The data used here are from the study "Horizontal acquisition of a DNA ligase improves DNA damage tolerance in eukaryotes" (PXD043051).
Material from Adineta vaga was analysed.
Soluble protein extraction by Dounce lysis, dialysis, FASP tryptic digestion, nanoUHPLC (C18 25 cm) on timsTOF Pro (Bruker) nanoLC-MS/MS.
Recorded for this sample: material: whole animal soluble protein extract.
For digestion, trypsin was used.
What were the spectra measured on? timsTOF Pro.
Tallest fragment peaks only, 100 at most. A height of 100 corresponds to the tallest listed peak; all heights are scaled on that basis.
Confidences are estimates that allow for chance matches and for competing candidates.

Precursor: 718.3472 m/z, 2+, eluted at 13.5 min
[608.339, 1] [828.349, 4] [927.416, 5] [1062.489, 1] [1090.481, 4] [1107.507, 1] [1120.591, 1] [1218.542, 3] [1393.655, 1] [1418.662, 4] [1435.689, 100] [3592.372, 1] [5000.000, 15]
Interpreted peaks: precursor 1435.689
Leading candidate: TRFENQEEINR
Conf.: possible, 60%
Observed mass: 1434.680 Da